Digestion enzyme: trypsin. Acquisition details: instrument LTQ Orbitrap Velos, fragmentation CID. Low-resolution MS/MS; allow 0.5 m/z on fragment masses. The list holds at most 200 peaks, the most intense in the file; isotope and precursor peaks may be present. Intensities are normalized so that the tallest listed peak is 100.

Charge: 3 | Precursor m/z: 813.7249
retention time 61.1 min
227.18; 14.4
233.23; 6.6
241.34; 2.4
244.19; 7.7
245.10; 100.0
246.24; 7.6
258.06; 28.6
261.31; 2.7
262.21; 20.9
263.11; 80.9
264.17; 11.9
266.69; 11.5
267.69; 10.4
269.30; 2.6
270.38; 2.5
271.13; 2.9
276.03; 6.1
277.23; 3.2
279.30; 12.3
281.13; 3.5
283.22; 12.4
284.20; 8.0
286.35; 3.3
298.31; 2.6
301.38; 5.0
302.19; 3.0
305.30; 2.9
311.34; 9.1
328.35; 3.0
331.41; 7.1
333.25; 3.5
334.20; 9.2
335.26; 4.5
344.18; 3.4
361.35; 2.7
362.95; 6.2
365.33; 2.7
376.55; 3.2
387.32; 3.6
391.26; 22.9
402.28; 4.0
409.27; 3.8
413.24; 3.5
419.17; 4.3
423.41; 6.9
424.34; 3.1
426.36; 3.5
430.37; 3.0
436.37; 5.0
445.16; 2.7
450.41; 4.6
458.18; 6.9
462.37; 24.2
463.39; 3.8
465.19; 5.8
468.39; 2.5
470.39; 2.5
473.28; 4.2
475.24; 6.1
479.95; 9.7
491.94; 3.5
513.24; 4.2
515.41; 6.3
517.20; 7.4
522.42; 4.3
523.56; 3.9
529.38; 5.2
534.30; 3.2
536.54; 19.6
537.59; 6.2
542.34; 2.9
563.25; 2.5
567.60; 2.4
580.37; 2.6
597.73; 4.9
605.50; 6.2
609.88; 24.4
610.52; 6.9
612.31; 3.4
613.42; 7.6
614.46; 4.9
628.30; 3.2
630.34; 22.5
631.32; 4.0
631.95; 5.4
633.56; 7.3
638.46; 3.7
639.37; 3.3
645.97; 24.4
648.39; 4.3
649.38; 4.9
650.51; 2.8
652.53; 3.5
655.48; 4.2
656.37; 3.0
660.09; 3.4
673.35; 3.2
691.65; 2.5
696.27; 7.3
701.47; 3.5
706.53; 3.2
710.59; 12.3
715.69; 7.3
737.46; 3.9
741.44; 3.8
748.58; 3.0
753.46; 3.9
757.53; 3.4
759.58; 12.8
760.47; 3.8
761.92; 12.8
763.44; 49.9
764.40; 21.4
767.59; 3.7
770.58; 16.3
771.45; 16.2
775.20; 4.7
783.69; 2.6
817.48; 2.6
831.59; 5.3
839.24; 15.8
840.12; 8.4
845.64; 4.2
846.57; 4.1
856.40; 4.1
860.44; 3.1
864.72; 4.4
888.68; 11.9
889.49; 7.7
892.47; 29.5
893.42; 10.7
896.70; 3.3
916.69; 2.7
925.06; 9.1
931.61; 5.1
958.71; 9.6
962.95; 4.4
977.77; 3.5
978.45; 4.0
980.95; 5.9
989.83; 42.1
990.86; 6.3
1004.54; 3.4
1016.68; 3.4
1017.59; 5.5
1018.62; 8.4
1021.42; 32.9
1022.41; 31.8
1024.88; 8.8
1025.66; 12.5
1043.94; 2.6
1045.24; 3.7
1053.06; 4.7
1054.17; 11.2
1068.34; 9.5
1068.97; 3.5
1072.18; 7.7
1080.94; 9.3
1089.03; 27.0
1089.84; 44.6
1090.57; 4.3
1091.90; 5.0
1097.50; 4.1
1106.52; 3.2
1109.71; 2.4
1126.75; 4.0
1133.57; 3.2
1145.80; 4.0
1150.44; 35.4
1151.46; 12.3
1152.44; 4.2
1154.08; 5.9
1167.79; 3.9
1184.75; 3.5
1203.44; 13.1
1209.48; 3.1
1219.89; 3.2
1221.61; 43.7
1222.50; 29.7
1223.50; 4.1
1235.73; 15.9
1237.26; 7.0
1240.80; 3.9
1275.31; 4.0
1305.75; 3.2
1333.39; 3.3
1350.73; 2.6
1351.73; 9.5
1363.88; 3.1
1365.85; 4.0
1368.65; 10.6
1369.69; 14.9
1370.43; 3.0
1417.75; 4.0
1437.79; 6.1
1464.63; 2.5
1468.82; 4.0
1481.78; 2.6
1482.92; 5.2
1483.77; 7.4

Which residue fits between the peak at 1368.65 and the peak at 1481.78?
The spacing of 113.13 matches leucine or isoleucine (L/I), whose residue mass is 113.08.

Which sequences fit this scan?
[iTRAQ8plex]-ARQNALLFAEEEDGEAGAED (0.99)

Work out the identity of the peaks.
263.11 (y2) | 266.69 (b2++) | 334.20 (y3) | 391.26 (y4) | 462.37 (y5) | 463.39 (y5 isotope) | 479.95 (b6++) | 536.54 (b7++) | 609.88 (b8++) | 630.34 (y7-H2O) | 631.32 (y7-H2O isotope) | 648.39 (y7) | 763.44 (y8) | 764.40 (y8 isotope) | 839.24 (b12++) | 845.64 (b5) | 892.47 (y9) | 893.42 (y9 isotope) | 925.06 (b14++) | 958.71 (b6) | 989.83 (b15++) | 1021.42 (y10) | 1089.03 (b18++) | 1150.44 (y11) | 1151.46 (y11 isotope) | 1221.61 (y12) | 1222.50 (y12 isotope) | 1368.65 (y13) | 1481.78 (y14)

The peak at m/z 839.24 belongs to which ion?
m/z 839.24 is identified as b12++, representing the first 12 residues (ARQNALLFAEEE), charge 2+.